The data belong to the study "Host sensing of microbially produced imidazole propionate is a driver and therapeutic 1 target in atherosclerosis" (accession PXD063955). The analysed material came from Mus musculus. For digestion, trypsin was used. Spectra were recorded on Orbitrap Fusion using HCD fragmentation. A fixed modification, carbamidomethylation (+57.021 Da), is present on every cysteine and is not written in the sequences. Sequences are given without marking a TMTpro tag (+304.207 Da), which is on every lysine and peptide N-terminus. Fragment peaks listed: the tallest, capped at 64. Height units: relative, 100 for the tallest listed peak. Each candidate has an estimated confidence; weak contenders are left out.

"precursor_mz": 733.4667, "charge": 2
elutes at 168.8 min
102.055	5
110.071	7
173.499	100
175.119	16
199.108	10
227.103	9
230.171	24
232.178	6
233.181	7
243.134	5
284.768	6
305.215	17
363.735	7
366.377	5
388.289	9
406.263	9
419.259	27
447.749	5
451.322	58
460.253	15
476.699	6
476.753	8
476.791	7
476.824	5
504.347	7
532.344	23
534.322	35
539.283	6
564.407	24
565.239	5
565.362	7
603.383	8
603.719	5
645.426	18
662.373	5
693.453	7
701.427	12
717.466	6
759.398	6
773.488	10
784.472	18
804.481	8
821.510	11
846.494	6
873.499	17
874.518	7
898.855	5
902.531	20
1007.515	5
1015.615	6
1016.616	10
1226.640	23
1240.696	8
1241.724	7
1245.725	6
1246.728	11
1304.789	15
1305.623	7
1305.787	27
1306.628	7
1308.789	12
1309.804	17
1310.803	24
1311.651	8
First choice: NLLQELK, 99%
Formula: C54[13C]14H118N12[15N]4O18; Precursor error: +1.9 ppm; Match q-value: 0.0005; Protein: Structural maintenance of chromosomes protein 4 (Smc4, Q8CG47); Location: 990-996; Taxon: Mus musculus; Stretches of unproven order: none
Fragment assignments: 102.055 is E immonium, 305.215 is tag ion, 419.259 is b1, 451.322 is y1, 504.347 is a2, 532.344 is b2, 564.407 is y2, 645.426 is b3, 693.453 is y3, 773.488 is b4, 804.481 is y4-NH3, 821.510 is y4, 902.531 is b5, 1015.615 is b6